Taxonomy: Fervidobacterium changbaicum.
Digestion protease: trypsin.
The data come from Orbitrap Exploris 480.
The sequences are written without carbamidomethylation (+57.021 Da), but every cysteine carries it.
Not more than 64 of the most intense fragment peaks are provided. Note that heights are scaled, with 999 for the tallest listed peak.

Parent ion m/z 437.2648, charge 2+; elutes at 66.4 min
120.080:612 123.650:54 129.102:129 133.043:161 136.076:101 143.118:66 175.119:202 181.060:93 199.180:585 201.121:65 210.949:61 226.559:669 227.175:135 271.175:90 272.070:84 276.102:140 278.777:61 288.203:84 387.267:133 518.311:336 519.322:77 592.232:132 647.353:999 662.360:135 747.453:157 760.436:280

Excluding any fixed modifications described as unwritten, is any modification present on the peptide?
No, nothing to report.

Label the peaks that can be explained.
y1 at 175.119, a2 at 199.180, b2 at 227.175, y2-17 at 271.175, y2 at 288.203, y3 at 387.267, y4 at 518.311, y5 at 647.353, y6 at 760.436

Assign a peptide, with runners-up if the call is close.
LLEMVIR
Conf.: firm, 99%

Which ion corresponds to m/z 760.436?
The ion y6 gives the peak at m/z 760.436; it corresponds to the last 6 residues (LEMVIR), charge 1+.

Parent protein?
HAD family hydrolase (CBS1_09610, A0ABX5QUH2), residues 210 to 216.

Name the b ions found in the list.
b2.